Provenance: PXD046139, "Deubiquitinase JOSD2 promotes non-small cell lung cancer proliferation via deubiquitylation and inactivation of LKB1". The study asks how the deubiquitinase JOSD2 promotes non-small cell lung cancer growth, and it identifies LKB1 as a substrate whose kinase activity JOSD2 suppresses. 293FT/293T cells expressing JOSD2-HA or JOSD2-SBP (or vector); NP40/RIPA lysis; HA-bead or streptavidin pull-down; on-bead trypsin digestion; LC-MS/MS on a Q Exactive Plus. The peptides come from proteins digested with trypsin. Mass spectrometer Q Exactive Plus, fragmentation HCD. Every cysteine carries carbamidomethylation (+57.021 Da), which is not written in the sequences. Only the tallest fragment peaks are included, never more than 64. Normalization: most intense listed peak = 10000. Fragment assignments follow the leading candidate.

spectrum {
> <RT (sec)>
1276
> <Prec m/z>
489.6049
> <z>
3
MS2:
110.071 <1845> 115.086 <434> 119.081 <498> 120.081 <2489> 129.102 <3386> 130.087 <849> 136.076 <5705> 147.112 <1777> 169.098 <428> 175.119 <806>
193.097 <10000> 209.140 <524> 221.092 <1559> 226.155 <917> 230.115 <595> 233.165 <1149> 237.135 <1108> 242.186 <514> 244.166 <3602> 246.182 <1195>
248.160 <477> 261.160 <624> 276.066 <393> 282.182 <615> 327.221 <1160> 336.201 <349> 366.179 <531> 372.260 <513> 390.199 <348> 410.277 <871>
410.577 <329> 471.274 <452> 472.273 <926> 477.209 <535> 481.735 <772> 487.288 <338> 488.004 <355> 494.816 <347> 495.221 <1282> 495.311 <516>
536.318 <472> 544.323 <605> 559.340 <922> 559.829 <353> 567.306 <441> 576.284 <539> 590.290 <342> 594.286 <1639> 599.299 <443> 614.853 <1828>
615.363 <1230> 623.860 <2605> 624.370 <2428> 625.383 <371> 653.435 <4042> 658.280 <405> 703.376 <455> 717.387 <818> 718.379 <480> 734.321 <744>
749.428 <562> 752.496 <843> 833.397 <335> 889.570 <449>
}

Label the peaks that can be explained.
y1 (147.112), y2 (244.166), y3 (372.260), y6 (653.435), y6(2+) (327.221), y7 (752.496), y8 (889.570), y9(2+) (494.816), y10(2+) (559.340), y11(2+) (623.860), b2 (221.092), y1-H2O (129.102), y1-NH3 (130.087), y2-H2O (226.155), y11-H2O(2+) (614.853), a2 (193.097), internal PA (169.098), internal VH-CO (209.140), internal VH (237.135), internal LK (242.186), internal PAL (282.182), internal VHV (336.201), internal EVH (366.179), internal PALK (410.277), internal EEVH (495.221), Imm-H (110.071), Imm-Y (136.076)

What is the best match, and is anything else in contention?
GYEEVHVPALKPK, 99%

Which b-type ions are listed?
b2.